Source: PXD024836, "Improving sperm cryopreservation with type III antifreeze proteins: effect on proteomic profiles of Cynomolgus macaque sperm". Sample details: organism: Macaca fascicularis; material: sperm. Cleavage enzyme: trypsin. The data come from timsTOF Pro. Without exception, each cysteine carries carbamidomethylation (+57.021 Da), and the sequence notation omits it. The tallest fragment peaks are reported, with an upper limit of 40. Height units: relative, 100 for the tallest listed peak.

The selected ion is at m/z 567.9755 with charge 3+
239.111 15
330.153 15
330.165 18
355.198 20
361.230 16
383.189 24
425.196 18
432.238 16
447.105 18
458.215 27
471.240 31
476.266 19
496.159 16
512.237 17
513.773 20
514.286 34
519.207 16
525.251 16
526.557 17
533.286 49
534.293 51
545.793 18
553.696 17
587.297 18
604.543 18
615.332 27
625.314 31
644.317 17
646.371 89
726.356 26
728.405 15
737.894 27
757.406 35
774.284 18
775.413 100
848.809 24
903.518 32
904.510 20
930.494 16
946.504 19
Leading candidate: LATVEELK(+43.01)EIGTEVK (confidence 40%)
Neutral mass: 1700.905 Da
Peak labels: 476.266 y4, 533.286 y5, 646.371 y6, 775.413 y7, 946.504 y8, 514.286 b5, 757.406 y7-H2O, 625.314 b6-H2O, 330.165 internal-TVE, 471.240 internal-VEEL